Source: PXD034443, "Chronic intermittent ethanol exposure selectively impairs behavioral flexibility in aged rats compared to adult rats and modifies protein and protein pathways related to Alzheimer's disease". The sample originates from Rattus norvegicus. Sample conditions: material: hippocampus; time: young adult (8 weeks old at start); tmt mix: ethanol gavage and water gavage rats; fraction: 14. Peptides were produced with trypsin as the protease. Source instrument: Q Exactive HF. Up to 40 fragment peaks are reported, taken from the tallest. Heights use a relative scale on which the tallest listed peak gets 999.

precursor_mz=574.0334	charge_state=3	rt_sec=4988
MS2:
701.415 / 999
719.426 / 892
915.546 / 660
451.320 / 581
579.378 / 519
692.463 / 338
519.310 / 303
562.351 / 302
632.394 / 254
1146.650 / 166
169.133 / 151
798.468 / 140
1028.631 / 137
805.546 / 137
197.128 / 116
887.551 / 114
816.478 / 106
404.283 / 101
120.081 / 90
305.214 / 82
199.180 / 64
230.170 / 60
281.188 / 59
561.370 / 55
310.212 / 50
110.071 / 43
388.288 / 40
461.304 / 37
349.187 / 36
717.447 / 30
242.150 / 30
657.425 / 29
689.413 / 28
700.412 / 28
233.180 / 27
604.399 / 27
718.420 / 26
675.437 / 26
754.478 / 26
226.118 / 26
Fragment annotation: 169.13 = PV-CO internal, 197.13 = PV internal, 242.15 = LQ internal, 305.21 = intact tag, 310.21 = PVL internal, 404.28 = b(1)+, 451.32 = y(1)+, 519.31 = b(2)+, 561.37 = y(2)-H2O+, 562.35 = y(2)-NH3+, 579.38 = y(2)+, 604.40 = a(3)+, 632.39 = b(3)+, 675.44 = y(3)-NH3+, 692.46 = y(3)+, 701.42 = b(4)-H2O+, 719.43 = b(4)+, 798.47 = b(5)-H2O+, 805.55 = y(4)+, 816.48 = b(5)+, 887.55 = a(6)+, 915.55 = b(6)+, 1028.63 = b(7)+
First choice: [TMTpro]-VDISPVLLQK[TMTpro]
Estimated probability: 0.99
Also possible: -
PTMs: a TMTpro tag on the N-terminus and a TMTpro tag on K10; Molecular formula: C67[13C]14H140N14[15N]4O21; Precursor error: -0.5 ppm; Explained intensity: 88%; Bonds covered: 9 of 9; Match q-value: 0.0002; Taxon: Rattus norvegicus; Observed mass: 1719.078 Da; Residues whose order the peaks leave open: none